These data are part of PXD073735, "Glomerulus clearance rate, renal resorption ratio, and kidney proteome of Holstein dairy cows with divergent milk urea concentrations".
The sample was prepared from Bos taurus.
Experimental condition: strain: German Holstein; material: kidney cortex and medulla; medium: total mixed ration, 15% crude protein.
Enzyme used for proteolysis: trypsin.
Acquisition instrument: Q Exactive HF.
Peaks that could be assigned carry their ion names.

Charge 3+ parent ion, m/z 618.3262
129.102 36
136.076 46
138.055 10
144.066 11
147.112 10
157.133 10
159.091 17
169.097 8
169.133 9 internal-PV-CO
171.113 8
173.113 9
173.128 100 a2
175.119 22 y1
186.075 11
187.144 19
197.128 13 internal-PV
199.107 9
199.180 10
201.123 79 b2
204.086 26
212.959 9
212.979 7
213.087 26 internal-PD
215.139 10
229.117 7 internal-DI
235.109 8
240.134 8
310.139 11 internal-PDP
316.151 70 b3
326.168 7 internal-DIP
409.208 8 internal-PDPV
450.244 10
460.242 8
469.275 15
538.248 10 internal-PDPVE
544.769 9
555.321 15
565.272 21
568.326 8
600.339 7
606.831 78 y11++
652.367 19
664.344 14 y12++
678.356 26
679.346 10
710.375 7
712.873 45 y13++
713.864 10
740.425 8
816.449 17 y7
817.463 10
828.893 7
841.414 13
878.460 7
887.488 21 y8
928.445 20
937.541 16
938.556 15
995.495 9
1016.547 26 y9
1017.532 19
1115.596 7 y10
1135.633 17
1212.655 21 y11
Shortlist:
1) TVDIPDPVEAGEEVKVR | 0.99
Modifications: none | Chemical formula: C80H133N21O29 | Cleavages seen: 10 of 16 | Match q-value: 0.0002 | Organism: Bos taurus | Precursor neutral mass: 1851.957 Da | Residues whose order the peaks leave open: T1-V2, G11-V16